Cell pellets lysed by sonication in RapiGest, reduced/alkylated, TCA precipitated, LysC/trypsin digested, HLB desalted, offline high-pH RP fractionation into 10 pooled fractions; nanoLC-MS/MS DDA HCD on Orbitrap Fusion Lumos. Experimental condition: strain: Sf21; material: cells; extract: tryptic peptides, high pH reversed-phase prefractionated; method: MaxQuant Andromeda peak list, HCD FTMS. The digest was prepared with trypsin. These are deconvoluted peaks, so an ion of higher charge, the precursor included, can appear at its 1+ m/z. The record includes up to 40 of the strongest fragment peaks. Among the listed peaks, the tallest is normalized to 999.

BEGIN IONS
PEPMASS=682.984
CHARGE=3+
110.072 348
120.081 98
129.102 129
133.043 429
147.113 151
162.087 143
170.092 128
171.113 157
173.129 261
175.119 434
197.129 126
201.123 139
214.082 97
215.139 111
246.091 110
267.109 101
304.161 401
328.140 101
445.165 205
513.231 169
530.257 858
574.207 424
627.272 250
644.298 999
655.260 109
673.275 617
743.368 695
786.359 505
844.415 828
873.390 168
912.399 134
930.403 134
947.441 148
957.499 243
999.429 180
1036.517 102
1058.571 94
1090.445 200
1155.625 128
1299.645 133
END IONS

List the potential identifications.
C[+57.0215]FHEVISGC[+57.0215]LTVNPEER (99%)

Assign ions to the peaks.
110.072 imm. H, 120.081 imm. F, 133.043 a_1, 173.129 int(IS-CO), 175.119 y_1, 197.129 int(LT-H2O), 201.123 int(IS), 214.082 b_3-H2O(2+), 215.139 int(LT), 267.109 int(HE), 304.161 y_2, 445.165 b_3, 513.231 y_4-NH3, 530.257 y_4, 574.207 b_4, 627.272 y_5-NH3, 644.298 y_5, 655.260 b_5-H2O, 673.275 b_5, 743.368 y_6, 786.359 b_6, 844.415 y_7, 873.390 b_7, 912.399 b_8-H2O, 957.499 y_8, 1090.445 b_9

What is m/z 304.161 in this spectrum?
m/z 304.161: y_2, the last 2 residues (ER), charge 1+.

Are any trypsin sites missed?
None were missed.